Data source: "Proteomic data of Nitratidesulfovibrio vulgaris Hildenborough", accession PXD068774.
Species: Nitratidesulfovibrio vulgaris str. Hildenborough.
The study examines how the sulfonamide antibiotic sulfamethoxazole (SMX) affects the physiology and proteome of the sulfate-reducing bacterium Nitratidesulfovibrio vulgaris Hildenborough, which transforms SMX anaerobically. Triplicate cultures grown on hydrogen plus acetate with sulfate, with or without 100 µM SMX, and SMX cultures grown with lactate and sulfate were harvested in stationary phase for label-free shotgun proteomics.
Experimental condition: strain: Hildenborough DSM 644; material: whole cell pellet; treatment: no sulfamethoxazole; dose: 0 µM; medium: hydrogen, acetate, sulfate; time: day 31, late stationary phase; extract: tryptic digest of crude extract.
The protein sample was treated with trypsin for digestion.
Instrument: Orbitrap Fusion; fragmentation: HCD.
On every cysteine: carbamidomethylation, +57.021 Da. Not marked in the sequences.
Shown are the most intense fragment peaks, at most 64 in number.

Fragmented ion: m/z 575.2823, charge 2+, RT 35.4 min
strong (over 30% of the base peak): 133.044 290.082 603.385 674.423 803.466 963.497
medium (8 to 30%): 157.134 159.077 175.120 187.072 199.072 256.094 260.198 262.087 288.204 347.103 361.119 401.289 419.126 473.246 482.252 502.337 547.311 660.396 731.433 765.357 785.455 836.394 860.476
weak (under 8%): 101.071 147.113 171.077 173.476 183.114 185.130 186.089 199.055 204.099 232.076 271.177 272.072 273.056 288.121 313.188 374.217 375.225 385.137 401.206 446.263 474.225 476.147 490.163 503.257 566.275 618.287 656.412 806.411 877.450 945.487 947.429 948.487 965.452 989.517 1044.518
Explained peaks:
y1 175.120
y2 288.204
y3 401.289
y4 502.337
y5 603.385
y6 674.423
y7 803.466
y8 963.497
y8^2 482.252
b2 187.072
b3 347.103
b4 476.147
y2-NH3 271.177
y6-H2O 656.412
y7-H2O 785.455
y8-H2O 945.487
y8-H2O^2 473.246
a2 159.077
precursor-H2O^2 566.275
internal AC 232.076
internal CE-CO 262.087
internal CE-H2O 272.072
internal CE 290.082
internal ACE 361.119
imm C(cam) 133.044
Sequences that fit:
1. DACEATTILR, 99%
Explained intensity: 69%; Backbone bonds with an ion: 8 of 9; Source protein: D-lactate dehydrogenase (cytochrome) (DVU_0253, Q72FG1); Protein positions: 283-292; Measured neutral mass: 1148.550 Da; Residues whose order the peaks leave open: D1-A2
Likely interfering peptide: ALQAFDEAQR/2 at m/z 574.79, with b2 185.130, b3 313.188, y3 374.217, y4 503.257, y5 618.287, y6 765.357, y7 836.394